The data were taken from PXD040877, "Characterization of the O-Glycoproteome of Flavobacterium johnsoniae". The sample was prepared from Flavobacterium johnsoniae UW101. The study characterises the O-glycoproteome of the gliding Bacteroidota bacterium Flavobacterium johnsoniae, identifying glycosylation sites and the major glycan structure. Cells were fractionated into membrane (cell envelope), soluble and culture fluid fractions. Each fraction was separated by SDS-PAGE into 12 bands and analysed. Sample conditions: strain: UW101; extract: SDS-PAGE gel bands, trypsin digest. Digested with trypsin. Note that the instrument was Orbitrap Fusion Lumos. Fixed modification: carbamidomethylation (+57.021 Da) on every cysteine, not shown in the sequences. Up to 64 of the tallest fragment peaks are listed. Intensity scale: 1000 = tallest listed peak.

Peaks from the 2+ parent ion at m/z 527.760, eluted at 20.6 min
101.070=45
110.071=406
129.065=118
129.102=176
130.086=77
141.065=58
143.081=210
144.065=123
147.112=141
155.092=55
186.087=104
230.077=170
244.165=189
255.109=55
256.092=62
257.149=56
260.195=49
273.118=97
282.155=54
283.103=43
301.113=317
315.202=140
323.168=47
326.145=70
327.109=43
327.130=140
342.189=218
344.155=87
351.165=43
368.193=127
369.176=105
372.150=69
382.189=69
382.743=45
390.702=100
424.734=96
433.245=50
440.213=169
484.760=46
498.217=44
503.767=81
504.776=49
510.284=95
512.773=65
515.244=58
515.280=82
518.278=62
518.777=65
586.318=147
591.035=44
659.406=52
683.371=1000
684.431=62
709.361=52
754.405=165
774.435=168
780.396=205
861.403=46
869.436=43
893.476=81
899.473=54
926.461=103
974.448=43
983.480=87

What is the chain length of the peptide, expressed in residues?
Length: 12 residues.

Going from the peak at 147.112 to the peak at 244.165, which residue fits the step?
The gap comes to 97.053. The residue that fits is proline (P), residue mass 97.053.

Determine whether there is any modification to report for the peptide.
No modifications to list.

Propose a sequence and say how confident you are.
AGGDAPAAEAPK
Certainty: high

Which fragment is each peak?
mz,ion
147.11,y1
244.17,y2
315.20,y3
515.28,y5
586.32,y6
683.37,y7
342.19,y7++
754.41,y8
869.44,y9
926.46,y10
983.48,y11
129.07,b2
186.09,b3
301.11,b4
372.15,b5
129.10,y1-H2O
130.09,y1-NH3
283.10,b4-H2O
101.07,a2
273.12,a4
344.16,a5
143.08,internal AA
230.08,internal GGD
369.18,internal PAAE
440.21,internal PAAEA

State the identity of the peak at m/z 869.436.
At m/z 869.436: y9, corresponding to the last 9 residues (DAPAAEAPK), charge 1+.

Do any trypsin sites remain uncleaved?
No missed sites.

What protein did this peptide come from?
Dihydrolipoamide acetyltransferase component of pyruvate dehydrogenase complex (Fjoh_1552, A5FJN7), residues 88 to 99.